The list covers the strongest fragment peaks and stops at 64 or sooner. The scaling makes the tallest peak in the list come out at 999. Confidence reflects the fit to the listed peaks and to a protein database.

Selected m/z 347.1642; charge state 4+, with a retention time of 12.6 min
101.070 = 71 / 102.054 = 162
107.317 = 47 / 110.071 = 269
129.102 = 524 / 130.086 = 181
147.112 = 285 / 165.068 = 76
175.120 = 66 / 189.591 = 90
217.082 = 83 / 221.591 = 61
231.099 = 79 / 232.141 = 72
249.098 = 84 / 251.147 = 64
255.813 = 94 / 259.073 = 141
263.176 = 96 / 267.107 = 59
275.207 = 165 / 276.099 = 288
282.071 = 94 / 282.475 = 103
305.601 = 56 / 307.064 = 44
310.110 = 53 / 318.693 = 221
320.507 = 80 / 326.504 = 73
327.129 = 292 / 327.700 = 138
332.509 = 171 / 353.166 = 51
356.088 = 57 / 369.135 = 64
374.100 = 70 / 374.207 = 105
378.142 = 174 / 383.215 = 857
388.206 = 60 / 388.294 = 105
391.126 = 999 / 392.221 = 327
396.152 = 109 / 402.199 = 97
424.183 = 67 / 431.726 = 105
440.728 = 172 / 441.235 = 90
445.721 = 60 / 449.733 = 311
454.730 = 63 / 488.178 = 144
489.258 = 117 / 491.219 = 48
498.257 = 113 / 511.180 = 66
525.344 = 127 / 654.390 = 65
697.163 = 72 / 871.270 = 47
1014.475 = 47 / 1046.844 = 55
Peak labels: imm Q = 101.07, imm E = 102.05, imm H = 110.07, y1-18 = 129.10, y1-17 = 130.09, y1 = 147.11, internal-EH-18 = 249.10, internal-HL = 251.15, b2-17 = 259.07, y4^2+ = 263.18, internal-EH = 267.11, y2 = 275.21, b2 = 276.10, y5-18^2+ = 318.69, b3-64 = 327.13, y5^2+ = 327.70, y8^3+ = 332.51, b3-17 = 374.10, internal-EEH-18 = 378.14, y6-18^2+ = 383.22, y3 = 388.29, b3 = 391.13, y6^2+ = 392.22, internal-EEH = 396.15, b4-64 = 424.18, y7-18^2+ = 440.73, y7^2+ = 449.73, b4 = 488.18, y8-18^2+ = 489.26, y8^2+ = 498.26, internal-DEEH = 511.18, y4 = 525.34, y5 = 654.39
What it could be:
* M[Oxidation]QDPDEEHLKK - 99%
Modifications: oxidation on M1; Molecular formula: C57H92N16O22S; Calculated mass: 1384.6293 Da; Precursor mass error: -1.1 ppm; Share of listed intensity explained: 76%; Protein's organism: Homo sapiens; Measured neutral mass: 1384.628 Da

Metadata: The sample was sourced from Homo sapiens. MS2 fragmentation method: HCD.